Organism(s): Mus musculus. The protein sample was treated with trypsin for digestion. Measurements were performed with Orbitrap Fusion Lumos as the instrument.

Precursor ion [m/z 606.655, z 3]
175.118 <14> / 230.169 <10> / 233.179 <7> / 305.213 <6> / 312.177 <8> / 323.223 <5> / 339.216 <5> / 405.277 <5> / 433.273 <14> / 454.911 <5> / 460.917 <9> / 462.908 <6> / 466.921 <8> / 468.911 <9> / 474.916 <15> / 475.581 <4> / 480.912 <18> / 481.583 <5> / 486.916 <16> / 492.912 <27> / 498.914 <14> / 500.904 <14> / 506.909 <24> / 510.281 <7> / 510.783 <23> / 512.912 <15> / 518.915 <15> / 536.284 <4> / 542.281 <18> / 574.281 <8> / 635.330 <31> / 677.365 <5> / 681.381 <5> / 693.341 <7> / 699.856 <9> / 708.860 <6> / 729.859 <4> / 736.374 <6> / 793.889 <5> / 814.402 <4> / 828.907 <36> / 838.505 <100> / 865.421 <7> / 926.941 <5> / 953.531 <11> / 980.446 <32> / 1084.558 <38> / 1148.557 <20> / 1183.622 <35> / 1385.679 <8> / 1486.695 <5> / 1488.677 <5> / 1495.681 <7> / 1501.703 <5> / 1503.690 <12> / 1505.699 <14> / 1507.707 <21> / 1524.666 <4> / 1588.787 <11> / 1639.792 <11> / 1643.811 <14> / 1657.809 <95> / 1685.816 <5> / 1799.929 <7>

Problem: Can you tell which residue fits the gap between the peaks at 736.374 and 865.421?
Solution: The distance between the peaks is 129.047, which fits the residue mass of glutamate (E), 129.043.

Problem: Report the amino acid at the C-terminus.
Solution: R = arginine.

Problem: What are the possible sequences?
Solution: [+304.2071]-QSDTEDGSSK[+304.2071]R (0.99)

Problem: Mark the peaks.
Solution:
175.118,y1
305.213,intact tag
339.216,y3-NH3^2+
405.277,a1
433.273,b1
635.330,b3
693.341,y10^2+
736.374,b4
838.505,y5
865.421,b5
953.531,y6
980.446,b6
1183.622,y8
1385.679,y10

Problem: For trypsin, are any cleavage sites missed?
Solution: 1, C-terminal to K10.

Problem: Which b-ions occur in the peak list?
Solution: b1, b3, b4, b5 and b6.

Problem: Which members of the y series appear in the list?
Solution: y1, y5, y6, y8 and y10.